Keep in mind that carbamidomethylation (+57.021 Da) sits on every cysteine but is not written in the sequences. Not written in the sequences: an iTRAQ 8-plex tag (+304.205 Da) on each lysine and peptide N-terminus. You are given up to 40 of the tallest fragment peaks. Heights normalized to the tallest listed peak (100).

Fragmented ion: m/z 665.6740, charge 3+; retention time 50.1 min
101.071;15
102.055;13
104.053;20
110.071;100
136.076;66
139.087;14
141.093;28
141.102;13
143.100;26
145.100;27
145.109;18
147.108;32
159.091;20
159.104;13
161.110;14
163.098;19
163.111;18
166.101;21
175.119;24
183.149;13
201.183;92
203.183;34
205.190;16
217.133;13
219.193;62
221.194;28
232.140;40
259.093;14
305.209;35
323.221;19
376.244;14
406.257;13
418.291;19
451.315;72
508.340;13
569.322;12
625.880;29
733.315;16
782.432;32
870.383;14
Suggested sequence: TYVNPFVHWEAN(deam)GR (confident)
Mods: deamidation on N12 | Molecular formula: C85[13C]7H131N24[15N]O25 | Bond coverage: 7 of 13 | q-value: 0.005
Fragment annotation: 102.06 -> immonium E | 110.07 -> immonium H | 136.08 -> immonium Y | 159.09 -> immonium W | 175.12 -> y1 | 232.14 -> y2 | 305.21 -> whole tag | 406.26 -> b1 | 569.32 -> b2 | 733.32 -> y6 | 782.43 -> b4 | 870.38 -> y7

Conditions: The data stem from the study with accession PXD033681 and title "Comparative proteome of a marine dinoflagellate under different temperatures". The sample is from Prorocentrum donghaiense. The study asks how temperature changes the proteome of the marine dinoflagellate Prorocentrum donghaiense. Cultures were acclimated semi-continuously at 19, 22, 25 and 28 °C, and two biological replicates per temperature were combined in one iTRAQ 8-plex set that was fractionated before LC-MS/MS. Conditions of this sample: material: cells; medium: K medium in filtered seawater (30 psu); itraq mix: 19, 22, 25 and 28 °C, two biological replicates each. Cleaved with trypsin. Fragment spectra were generated by HCD and measured on Q Exactive.